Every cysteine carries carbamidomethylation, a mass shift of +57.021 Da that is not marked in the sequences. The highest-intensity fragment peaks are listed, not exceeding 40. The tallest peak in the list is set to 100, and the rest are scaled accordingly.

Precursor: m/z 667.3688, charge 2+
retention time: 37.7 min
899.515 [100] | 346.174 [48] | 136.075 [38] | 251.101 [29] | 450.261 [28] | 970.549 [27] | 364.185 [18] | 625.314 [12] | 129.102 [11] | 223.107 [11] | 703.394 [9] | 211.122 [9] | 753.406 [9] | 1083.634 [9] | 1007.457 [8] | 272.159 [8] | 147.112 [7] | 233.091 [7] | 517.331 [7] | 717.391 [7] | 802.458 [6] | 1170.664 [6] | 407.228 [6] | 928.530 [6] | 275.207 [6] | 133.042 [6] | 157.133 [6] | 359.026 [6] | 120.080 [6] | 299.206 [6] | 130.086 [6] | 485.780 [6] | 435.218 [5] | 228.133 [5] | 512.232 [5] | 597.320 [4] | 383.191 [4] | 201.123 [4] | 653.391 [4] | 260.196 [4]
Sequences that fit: {"YSLAPVADELKK": "99%"}
Elemental formula: C61H100N14O19 | Calculated monoisotopic mass: 1332.7289 Da | Error: -4.4 ppm | Explained intensity: 83% | Cleavages seen: 9 of 11 | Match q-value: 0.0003 | Protein: Phosphoglycerate kinase (LOC116299999, A0A6P8IBD6) | Location: 74-85 | Observed mass: 1332.723 Da | Residues the ladder does not order: A7-D8, E9-L10
Ions assigned: 129.102 y1-H2O | 130.086 y1-NH3 | 136.075 Y immonium | 147.112 y1 | 201.123 internal-SL | 223.107 a2 | 233.091 b2-H2O | 251.101 b2 | 272.159 internal-SLA | 275.207 y2 | 346.174 b3-H2O | 364.185 b3 | 383.191 internal-PVAD | 407.228 a4 | 435.218 b4 | 450.261 y8 2+ | 485.780 y9 2+ | 512.232 internal-PVADE | 517.331 y4 | 625.314 internal-PVADEL | 703.394 y6 | 802.458 y7 | 899.515 y8 | 970.549 y9 | 1083.634 y10 | 1170.664 y11

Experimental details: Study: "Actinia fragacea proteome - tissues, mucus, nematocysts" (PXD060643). The analysed material came from Actinia fragacea. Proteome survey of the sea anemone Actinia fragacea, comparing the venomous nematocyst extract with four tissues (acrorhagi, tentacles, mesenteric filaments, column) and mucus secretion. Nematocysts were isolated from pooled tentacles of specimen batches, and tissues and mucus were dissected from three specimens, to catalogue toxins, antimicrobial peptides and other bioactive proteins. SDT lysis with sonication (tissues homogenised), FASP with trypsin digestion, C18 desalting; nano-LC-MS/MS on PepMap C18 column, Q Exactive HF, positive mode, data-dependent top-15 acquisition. Digestion of the proteins employed trypsin. Acquired on Q Exactive HF with HCD.